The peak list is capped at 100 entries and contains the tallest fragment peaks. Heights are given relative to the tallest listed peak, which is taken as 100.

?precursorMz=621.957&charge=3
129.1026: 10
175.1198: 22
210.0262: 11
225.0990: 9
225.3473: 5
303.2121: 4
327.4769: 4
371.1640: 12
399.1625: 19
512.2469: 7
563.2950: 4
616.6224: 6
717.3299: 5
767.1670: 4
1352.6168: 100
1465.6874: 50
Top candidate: SSSHIGSVSNSSSSDRNR (60%)
Precursor neutral mass: 1862.849 Da
Ion assignments: 175.1198 (y1+); 225.0990 (int(SH)); 399.1625 (b4+); 512.2469 (b5+); 717.3299 (y6-NH3+); 1352.6168 (y13+)

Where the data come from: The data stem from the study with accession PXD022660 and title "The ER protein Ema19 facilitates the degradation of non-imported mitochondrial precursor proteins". Species in the dataset: Chlamydomonas reinhardtii and Saccharomyces cerevisiae. The sample: material: cell lysate; medium: full medium with 2% glucose; extract: GFP-Trap co-immunoprecipitation, on-bead tryptic digest. The protein sample was treated with trypsin for digestion. The mass spectrometer was Q Exactive HF. The peak lists were processed by MaxQuant, which moves fragments of known charge to their 1+ m/z.